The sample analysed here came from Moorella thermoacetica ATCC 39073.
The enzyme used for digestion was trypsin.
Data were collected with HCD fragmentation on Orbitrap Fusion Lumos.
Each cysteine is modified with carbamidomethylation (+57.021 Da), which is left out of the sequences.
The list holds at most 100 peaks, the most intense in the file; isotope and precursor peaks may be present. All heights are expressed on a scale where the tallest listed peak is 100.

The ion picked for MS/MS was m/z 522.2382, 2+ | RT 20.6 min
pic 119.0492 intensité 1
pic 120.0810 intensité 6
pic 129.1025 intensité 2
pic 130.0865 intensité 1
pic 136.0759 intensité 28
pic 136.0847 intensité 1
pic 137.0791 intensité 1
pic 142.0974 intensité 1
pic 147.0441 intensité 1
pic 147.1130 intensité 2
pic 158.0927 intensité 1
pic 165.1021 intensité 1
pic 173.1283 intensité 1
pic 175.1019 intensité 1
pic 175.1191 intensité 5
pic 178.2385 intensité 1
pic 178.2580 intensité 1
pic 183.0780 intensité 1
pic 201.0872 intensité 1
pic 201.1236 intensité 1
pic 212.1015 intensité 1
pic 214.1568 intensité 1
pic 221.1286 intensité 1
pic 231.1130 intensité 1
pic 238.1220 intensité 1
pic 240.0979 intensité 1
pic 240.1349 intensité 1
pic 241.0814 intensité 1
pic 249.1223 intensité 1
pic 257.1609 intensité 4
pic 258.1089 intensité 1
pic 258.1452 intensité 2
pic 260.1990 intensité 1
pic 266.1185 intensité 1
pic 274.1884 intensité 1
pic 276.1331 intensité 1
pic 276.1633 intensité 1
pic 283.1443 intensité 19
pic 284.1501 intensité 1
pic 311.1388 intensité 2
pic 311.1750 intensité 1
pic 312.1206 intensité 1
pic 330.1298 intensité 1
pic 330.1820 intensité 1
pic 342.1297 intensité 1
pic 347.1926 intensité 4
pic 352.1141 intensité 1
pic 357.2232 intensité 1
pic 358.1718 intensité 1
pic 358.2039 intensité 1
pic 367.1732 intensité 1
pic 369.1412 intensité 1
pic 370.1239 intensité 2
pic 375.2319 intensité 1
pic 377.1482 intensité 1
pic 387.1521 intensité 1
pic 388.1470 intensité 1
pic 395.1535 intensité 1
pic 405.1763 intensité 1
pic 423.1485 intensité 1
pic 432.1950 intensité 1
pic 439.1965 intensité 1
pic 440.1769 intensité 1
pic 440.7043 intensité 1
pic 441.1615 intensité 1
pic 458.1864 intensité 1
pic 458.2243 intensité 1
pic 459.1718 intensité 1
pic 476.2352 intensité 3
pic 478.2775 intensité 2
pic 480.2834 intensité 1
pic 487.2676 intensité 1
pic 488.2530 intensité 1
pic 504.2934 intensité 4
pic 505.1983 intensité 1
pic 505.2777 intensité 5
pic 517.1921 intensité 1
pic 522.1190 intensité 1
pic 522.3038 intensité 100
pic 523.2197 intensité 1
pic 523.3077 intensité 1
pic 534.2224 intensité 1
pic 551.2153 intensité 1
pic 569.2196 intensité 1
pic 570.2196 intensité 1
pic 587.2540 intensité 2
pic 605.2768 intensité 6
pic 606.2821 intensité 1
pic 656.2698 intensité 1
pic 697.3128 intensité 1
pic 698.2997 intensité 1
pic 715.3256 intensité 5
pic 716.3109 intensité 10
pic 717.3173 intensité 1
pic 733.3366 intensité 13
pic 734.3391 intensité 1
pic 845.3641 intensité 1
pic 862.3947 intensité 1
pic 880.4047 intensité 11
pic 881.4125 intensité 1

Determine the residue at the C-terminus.
K, lysine.

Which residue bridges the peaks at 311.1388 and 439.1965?
Observed 128.0577, residue mass 128.0586, matched to glutamine (Q).

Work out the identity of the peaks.
- y1 +K, 147.1130
- y3 +AE, 347.1926
- y4 +E, 476.2352
- y5 +E, 605.2768
- y6 +Q, 733.3366
- y6++, 367.1732
- y7 +F, 880.4047
- y7++, 440.7043
- b2 +YF, 311.1388
- b3 +Q, 439.1965
- y1-H2O, 129.1025
- y1-NH3, 130.0865
- y2-H2O, 258.1452
- y4-H2O, 458.2243
- y6-H2O, 715.3256
- y6-NH3, 716.3109
- y7-H2O, 862.3947
- y7-NH3++, 432.1950
- b4-NH3, 551.2153
- a2, 283.1443
- int. EA-H2O, 183.0780
- int. EA, 201.0872
- int. QE-H2O, 240.0979
- int. QE, 258.1089
- int. FQ, 276.1331
- int. EEA-H2O, 312.1206
- int. EEA, 330.1298
- int. QEE-H2O, 369.1412
- int. QEE, 387.1521
- int. FQE, 405.1763
- int. QEEA, 458.1864
- int. EEAE, 459.1718
- int. FQEE, 534.2224
- imm F, 120.0810
- imm Y, 136.0759
- imm Y isotope, 137.0791
- a2 isotope, 284.1501
- y5 isotope, 606.2821
- y6-NH3 isotope, 717.3173
- y6 isotope, 734.3391
- y7 isotope, 881.4125

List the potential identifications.
YFQEEAEK
Conf.: secure, 99%
Other contenders: none close

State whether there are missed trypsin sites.
No missed sites.

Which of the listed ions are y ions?
y1, y3, y4, y5, y6 and y7.

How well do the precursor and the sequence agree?
Computed m/z 522.2376, giving +1.1 ppm error.

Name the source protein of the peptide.
Inosine-5'-monophosphate dehydrogenase (guaB, Q2RJG7), residues 402 to 409; number of other genes with the same peptide: 2.